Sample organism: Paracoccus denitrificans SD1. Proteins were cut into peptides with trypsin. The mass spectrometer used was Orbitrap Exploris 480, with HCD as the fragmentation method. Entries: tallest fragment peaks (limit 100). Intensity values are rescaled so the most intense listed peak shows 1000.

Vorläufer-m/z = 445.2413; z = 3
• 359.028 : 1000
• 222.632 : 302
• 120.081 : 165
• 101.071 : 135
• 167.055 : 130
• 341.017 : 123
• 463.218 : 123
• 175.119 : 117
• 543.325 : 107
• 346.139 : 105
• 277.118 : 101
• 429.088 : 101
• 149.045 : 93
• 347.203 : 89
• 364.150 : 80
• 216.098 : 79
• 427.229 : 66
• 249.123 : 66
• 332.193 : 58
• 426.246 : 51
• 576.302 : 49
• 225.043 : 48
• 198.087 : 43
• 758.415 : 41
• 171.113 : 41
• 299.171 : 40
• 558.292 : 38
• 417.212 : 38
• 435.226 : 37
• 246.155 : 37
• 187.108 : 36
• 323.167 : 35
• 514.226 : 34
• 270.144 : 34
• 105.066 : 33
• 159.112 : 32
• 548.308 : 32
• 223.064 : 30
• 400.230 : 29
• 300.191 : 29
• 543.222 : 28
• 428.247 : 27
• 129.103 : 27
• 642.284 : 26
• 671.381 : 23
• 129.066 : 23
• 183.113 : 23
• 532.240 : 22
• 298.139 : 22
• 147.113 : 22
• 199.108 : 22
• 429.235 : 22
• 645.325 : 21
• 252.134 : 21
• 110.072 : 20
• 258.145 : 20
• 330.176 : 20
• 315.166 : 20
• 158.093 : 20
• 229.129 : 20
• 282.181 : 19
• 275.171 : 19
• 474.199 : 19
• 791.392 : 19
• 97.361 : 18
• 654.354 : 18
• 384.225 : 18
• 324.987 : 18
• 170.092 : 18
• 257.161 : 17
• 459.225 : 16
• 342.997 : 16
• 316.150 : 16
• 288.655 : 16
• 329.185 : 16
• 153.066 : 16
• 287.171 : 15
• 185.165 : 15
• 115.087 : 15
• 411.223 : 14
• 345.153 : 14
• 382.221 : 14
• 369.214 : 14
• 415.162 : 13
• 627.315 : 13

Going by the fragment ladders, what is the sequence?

Precursor m/z 445.2413, charge 3+, neutral mass 1332.702 Da.

We read the y series from the C-terminus, starting from water plus a proton (19.018):
y1 175.119: +156.101 = R
y2 246.155: +71.036 = A
y3 347.203: +101.048 = T
y5 543.325: +196.122 = maybe P + V; order not shown
y6 671.381: +128.056 = Q
y7 758.415: +87.034 = S
The last y ion falls 575.29 short of MH+, which corresponds to an unresolved gap

b ions, from the N-terminus, starting at a proton (1.007):
b2 277.118: +276.111 = maybe E + F; order not shown
b3 364.150: +87.032 = S
b4 463.218: +99.068 = V
b5 576.302: +113.084 = L/I
b7 791.392: +215.090 = maybe N + T, or Q + S; order not shown

Partial sequence: {276.111}SVLSQ{196.122}TAR. L = Leu or Ile.

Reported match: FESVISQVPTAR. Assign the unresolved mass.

Gap 276.111 -> FE (276.111)
Gap 196.122 -> VP (196.121)
The peptide's calculated mass is 1332.704 Da.

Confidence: 0.99
Matched peaks: imm Q 101.071, imm F 120.081, y1-NH3 158.093, y1 175.119, y4^2+ 222.632, y2-NH3 229.129, y2 246.155, a2 249.123, internal-PTA-H2O 252.134, internal-PTA 270.144, b2 277.118, internal-SVI-H2O 282.181, internal-ESV-H2O 298.139, internal-SVI 300.191, internal-SQV 315.166, internal-ESV 316.150, y3-NH3 330.176, b3-H2O 346.139, y3 347.203, b3 364.150, internal-VPTA 369.214, y4-H2O 426.246, y4-NH3 427.229, internal-VISQ 428.247, internal-ESVI 429.235, a4 435.226, b4 463.218, y5 543.325, a5 548.308, b5-H2O 558.292, b5 576.302, b6-H2O 645.325, y6-NH3 654.354, y6 671.381, y7 758.415, b7 791.392